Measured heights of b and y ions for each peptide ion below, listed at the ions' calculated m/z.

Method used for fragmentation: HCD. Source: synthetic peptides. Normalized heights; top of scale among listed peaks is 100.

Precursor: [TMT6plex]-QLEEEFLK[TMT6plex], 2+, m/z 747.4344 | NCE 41
```
358.229 <100> = b1
376.276 <58> = y1
471.313 <31> = b2
489.360 <26> = y2
600.355 <40> = b3
636.428 <24> = y3
729.398 <36> = b4
765.471 <13> = y4
858.441 <47> = b5
894.513 <11> = y5
1005.509 <22> = b6
1023.556 <8> = y6
1118.593 <6> = b7
1136.640 <11> = y7
```

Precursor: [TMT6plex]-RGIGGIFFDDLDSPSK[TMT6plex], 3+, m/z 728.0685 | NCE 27
```
280.684 <23> = y3++
324.200 <8> = y4++
335.714 <2> = b5++
376.276 <7> = y1
386.271 <1> = b1
392.256 <3> = b6++
463.308 <11> = y2
465.790 <10> = b7++
539.324 <10> = b8++
560.361 <57> = y3
596.837 <47> = b9++
647.393 <55> = y4
654.351 <92> = b10++
710.893 <40> = b11++
762.419 <31> = y5
768.406 <100> = b12++
783.504 <3> = b6
811.922 <46> = b13++
860.449 <2> = b14++
875.504 <14> = y6
903.965 <1> = b15++
930.572 <4> = b7
990.531 <9> = y7
1077.641 <2> = b8
1105.557 <3> = y8
1252.626 <1> = y9
1307.695 <1> = b10
1420.779 <1> = b11
```

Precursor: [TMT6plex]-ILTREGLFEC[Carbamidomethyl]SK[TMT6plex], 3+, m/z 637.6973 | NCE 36
```
312.173 <9> = y3++
343.254 <34> = b1
357.247 <13> = b4++
376.276 <29> = y1
421.768 <10> = b5++
450.228 <2> = y5++
456.338 <19> = b2
463.308 <53> = y2
506.821 <9> = b7++
557.386 <11> = b3
580.355 <14> = b8++
623.338 <100> = y3
644.877 <33> = b9++
677.853 <4> = y9++
713.487 <1> = b4
724.892 <11> = b10++
728.377 <13> = y10++
752.381 <60> = y4
768.408 <8> = b11++
784.919 <58> = y11++
899.449 <39> = y5
1069.555 <17> = y7
1159.704 <5> = b8
1198.598 <12> = y8
1288.746 <7> = b9
1448.777 <2> = b10
1535.809 <3> = b11
```